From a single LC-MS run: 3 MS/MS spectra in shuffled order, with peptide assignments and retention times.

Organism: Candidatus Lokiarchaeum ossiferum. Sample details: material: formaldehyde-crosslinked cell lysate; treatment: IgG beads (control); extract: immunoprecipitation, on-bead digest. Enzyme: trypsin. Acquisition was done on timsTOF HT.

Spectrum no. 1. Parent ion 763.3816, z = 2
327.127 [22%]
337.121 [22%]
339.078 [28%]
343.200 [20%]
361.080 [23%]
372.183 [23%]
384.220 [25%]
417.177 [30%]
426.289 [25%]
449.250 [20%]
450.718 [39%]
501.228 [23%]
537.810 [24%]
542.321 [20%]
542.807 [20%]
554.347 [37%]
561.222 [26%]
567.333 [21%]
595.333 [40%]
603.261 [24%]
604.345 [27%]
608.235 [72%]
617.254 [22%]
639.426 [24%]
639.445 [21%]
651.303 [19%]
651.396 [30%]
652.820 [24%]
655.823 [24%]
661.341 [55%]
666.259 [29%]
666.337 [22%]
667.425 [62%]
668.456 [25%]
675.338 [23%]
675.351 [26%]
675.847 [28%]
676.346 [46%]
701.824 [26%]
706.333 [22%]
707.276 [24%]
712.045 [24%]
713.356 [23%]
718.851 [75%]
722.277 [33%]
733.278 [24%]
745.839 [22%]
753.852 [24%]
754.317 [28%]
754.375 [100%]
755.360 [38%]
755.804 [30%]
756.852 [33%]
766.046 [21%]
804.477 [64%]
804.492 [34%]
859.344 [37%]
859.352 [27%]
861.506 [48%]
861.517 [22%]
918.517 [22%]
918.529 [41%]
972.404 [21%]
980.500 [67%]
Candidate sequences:
#1 RVLGQLHGGPSSC(+57.02)SA - 99%
What each peak is: 754.375 (p-18^2); 718.851 (b14^2); 608.235 (y6); 804.477 (b7); 667.425 (b6); 861.506 (b8); 918.529 (b9); 595.333 (b12^2); 859.344 (y9); 554.347 (b5); 722.277 (y8); 426.289 (b4); 675.338 (b13^2); 666.337 (b13-18^2); 337.121 (y3); 972.404 (y10); 542.807 (b11-18^2)
Retention time: 24.4 min

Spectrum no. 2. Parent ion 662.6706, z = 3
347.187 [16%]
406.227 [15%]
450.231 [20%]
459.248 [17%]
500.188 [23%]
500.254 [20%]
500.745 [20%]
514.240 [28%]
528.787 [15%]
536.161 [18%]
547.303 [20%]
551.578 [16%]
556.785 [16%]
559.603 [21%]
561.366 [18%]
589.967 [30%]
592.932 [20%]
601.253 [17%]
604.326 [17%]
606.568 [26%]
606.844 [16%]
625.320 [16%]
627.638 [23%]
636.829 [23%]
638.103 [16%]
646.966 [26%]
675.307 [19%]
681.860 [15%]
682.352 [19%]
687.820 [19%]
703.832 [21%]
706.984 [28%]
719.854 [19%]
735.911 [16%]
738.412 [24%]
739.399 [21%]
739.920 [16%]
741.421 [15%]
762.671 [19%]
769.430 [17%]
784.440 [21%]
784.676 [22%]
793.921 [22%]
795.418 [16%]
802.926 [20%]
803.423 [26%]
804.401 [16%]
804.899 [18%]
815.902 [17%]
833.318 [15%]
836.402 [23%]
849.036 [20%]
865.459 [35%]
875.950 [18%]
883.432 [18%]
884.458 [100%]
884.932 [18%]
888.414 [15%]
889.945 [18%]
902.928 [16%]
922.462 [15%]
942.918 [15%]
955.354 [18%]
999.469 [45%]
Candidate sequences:
#1 AFYEILHLPNLNEEQR - 99%
What each peak is: 884.458 (y14^2); 803.423 (y13^2 M+1); 738.412 (y12^2); 793.921 (y13-18^2); 802.926 (y13^2); 500.254 (y8^2); 675.307 (y5); 875.950 (y14-17^2); 556.785 (y9^2); 625.320 (y10^2); 681.860 (y11^2)
Retention time: 55.3 min

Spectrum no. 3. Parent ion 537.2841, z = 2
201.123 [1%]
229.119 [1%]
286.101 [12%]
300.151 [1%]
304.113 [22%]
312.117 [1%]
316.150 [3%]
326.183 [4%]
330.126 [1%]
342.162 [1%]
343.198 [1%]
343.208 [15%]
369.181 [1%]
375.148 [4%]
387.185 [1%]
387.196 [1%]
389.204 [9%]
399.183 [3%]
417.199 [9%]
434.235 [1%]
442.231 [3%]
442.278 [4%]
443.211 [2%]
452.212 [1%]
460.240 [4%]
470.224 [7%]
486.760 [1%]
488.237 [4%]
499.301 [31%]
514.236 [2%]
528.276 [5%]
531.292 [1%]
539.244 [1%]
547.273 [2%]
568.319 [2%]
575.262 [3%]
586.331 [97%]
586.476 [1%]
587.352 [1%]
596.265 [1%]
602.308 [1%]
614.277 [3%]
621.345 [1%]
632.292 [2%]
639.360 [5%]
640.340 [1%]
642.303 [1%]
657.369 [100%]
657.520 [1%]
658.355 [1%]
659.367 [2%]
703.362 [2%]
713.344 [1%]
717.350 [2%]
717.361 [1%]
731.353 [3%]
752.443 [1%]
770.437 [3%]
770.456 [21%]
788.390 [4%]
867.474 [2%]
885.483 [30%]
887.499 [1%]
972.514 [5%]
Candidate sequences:
#1 TSN(+0.98)LASGVPAR - 99%
What each peak is: 657.369 (y7); 586.331 (y6); 499.301 (y5); 885.483 (y9); 304.113 (b3); 770.456 (y8); 343.208 (y3); 286.101 (b3-18); 417.199 (b4); 389.204 (a4); 470.224 (b5-18); 639.360 (y7-18); 972.514 (y10); 528.276 (p-18^2); 488.237 (b5); 326.183 (y3-17); 442.278 (y4); 460.240 (a5); 731.353 (b8); 575.262 (b6); 614.277 (b7-18); 316.150 (int(SN(+0.98)L)); 399.183 (b4-18); 568.319 (y6-18); 867.474 (y9-18); 632.292 (b7); 703.362 (a8); 547.273 (a6); 201.123 (int(N(+0.98)L-28)); 387.185 (int(SN(+0.98)LA)); 486.760 (y10^2); 713.344 (b8-18); 752.443 (y8-18); 640.340 (y7-17); 229.119 (int(N(+0.98)L)); 434.235 (y9-18^2)
Retention time: 24.9 min